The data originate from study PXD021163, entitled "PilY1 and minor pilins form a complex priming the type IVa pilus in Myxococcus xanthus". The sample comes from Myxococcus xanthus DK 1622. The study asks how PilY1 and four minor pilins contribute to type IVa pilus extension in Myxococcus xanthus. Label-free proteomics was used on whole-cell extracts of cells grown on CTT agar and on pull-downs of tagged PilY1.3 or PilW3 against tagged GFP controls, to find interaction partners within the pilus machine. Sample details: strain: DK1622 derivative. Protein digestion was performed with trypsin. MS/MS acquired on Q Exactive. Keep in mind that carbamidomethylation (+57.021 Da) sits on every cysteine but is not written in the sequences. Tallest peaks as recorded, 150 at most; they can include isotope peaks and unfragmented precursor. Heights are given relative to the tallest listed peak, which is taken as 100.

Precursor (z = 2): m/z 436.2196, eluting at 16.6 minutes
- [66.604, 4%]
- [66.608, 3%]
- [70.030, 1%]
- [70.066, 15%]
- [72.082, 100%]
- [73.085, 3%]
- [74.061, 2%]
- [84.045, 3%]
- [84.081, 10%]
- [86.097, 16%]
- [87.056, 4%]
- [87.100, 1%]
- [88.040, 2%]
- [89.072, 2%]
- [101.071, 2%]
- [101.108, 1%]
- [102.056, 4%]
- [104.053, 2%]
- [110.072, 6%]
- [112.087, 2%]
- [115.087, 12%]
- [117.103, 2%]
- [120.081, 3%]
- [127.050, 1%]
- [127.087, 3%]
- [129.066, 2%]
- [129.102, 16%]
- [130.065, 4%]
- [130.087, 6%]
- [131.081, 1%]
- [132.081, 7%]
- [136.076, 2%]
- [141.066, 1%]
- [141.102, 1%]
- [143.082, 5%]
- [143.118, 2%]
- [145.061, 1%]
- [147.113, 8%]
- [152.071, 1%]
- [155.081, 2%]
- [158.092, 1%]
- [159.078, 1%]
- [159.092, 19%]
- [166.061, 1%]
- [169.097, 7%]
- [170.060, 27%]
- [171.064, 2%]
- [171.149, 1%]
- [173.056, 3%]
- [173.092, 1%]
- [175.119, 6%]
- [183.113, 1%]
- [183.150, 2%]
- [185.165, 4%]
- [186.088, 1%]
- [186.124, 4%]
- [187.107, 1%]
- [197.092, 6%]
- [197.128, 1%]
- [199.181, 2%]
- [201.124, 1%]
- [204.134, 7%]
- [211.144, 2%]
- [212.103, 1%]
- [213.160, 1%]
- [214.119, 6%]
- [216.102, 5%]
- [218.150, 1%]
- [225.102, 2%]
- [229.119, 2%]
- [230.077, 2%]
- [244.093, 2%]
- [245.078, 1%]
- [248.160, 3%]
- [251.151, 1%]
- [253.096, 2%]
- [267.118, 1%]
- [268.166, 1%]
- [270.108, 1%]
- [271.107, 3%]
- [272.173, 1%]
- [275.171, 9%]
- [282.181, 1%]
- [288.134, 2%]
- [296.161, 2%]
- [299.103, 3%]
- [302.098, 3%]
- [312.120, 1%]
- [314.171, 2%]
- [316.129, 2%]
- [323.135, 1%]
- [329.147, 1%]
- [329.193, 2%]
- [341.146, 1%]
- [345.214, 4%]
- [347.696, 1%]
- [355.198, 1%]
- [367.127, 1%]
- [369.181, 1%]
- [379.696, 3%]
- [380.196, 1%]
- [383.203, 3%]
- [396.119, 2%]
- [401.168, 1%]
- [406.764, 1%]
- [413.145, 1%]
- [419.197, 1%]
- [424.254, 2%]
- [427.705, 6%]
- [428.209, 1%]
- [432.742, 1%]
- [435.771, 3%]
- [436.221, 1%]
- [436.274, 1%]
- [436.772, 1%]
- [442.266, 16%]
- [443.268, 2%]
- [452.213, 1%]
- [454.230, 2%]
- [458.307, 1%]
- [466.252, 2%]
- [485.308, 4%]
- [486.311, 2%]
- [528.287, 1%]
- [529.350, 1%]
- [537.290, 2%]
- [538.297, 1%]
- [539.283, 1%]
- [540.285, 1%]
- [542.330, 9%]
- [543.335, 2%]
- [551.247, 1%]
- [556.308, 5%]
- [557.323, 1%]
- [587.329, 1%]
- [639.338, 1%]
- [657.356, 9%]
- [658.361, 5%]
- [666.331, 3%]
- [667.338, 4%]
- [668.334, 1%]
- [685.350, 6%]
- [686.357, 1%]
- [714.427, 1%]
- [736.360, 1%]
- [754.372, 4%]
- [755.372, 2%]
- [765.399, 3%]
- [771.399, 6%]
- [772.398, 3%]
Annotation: 147.113 = y1 +K; 248.160 = y2 +T; 345.214 = y3 +P; 442.266 = y4 +P; 556.308 = y5 +N; 685.350 = y6 +E; 316.129 = b2 +WE; 129.102 = y1-H2O; 130.087 = y1-NH3; 424.254 = y4-H2O; 539.283 = y5-NH3; 667.338 = y6-H2O; 413.145 = b3-NH3; 288.134 = a2; 427.705 = prec-NH3 2+; 436.221 = prec 2+; 70.066 = imm. P; 74.061 = imm. T; 84.045 = imm. E-H2O; 84.081 = imm. K-NH3; 87.056 = imm. N; 101.108 = imm. K; 102.056 = imm. E; 159.092 = imm. W; 428.209 = prec-NH3 2+ iso1; 443.268 = y4 iso1; 540.285 = y5-NH3 iso1; 686.357 = y6 iso1
Candidate sequences: {"WENPPTK": "99%"}
Mods: none; Elemental formula: C40H58N10O12; Precursor error: +1.2 ppm; Explained intensity: 26%; Bond coverage: 6 of 6; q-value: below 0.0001
Likely interfering peptide: VNDGPLAGK, 2+, precursor 435.74. Ions: 204.134 = y2; 214.119 = b2; 275.171 = y3; 329.147 = b3; 485.308 = y5; 542.330 = y6; 657.356 = y7; 771.399 = y8